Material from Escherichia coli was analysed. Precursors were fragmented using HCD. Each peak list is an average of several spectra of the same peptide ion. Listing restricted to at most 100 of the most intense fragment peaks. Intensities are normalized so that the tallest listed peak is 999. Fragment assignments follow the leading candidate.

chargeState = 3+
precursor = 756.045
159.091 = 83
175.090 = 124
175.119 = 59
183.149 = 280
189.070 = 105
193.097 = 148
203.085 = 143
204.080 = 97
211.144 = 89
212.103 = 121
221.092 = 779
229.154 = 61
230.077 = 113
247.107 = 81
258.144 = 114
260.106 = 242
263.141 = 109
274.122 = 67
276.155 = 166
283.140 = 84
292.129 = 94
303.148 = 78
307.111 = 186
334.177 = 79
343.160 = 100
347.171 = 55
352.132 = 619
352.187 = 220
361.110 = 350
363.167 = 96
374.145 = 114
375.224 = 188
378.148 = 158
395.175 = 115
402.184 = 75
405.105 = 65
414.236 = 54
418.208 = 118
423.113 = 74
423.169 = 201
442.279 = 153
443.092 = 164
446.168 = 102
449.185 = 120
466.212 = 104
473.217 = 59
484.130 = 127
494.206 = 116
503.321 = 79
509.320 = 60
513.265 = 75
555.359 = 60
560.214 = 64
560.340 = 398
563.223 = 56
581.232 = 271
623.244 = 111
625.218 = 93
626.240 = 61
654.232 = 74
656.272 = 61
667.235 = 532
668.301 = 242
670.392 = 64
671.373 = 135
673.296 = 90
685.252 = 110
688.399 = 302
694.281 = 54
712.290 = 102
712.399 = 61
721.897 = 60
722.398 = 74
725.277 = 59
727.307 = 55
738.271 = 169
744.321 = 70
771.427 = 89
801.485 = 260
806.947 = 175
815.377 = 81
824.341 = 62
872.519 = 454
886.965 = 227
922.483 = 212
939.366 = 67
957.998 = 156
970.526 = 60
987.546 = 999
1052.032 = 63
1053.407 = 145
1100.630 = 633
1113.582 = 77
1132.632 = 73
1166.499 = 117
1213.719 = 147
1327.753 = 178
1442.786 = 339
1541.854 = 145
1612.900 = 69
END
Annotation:
y2: 276.155
y3: 375.224
y4: 503.321
y5: 560.340
y6: 688.399
y7: 801.485
y8: 872.519
y9: 987.546
y10: 1100.630
y11: 1213.719
y12: 1327.753
y13: 1442.786
y13^2: 721.897
y14: 1541.854
y14^2: 771.427
y15: 1612.900
y15^2: 806.947
y16^2: 886.965
y17^2: 922.483
y18^2: 957.998
y20^2: 1052.032
b2: 221.092
b3: 352.132
b4: 423.169
b5: 494.206
b6: 654.232
b7: 725.277
b8: 824.341
b9: 939.366
b10: 1053.407
b11: 1166.499
y2-18: 258.144
y6-18: 670.392
y6-17: 671.373
y9-17: 970.526
a2: 193.097
a4: 395.175
a5: 466.212
a6: 626.240
MA-28 internal: 175.090
GM internal: 189.070
MA internal: 203.085
DN internal: 230.077
GMA internal: 260.106
MAA internal: 274.122
DNL internal: 343.160
AAC[+57.0215]A internal: 374.145
AC[+57.0215]AV internal: 402.184
GKVE internal: 414.236
C[+57.0215]AVD internal: 446.168
y13^2 isotope: 722.398
Candidate sequences:
1. YGMAAC[+57.0215]AVDNLIN[+0.9840]ALQGKVEK, secure, 99%
Chemical formula: C97H160N26O32S2 | Theoretical neutral mass: 2265.1133 Da | Share of listed intensity explained: 62% | Residues the ladder does not order: E20-K21